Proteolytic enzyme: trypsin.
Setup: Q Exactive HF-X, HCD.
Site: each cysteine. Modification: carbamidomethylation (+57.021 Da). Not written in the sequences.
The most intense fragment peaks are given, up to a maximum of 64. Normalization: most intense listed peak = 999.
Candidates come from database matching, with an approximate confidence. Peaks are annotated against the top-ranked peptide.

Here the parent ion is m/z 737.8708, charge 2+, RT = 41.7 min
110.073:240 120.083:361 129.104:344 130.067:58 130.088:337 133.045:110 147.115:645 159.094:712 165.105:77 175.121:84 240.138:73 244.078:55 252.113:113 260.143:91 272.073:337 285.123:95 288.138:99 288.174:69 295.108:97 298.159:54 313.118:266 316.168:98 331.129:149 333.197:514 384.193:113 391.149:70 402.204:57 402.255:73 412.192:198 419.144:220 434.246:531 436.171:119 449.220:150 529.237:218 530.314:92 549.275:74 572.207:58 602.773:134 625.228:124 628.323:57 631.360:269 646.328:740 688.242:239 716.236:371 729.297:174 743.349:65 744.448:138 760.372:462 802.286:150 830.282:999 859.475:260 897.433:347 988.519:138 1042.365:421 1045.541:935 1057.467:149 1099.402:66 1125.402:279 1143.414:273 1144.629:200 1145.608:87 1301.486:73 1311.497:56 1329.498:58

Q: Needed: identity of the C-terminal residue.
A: R, that is, arginine.

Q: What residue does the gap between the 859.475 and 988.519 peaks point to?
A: A difference of 129.044 is observed; it matches glutamate (E), residue mass 129.043.

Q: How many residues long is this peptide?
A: The peptide has 14 residues.

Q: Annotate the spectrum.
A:
175.121: y1
402.255: y3
530.314: y4
631.360: y5
744.448: y6
859.475: y7
988.519: y8
1045.541: y9
331.129: b4
313.118: b4-H2O
412.192: b5-H2O

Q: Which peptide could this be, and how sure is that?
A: GDGTVGEDITQNIR
Estimated probability: 0.99

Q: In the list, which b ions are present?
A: b4.

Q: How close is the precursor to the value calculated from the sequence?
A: The deviation from the calculated m/z of 737.8603 is +14.3 ppm.

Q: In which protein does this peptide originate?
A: DNA ligase (ligA, A0A7Z8D0D8, Carnobacterium divergens), residues 141 to 154.

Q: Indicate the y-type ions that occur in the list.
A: y1, y3, y4, y5, y6, y7, y8 and y9.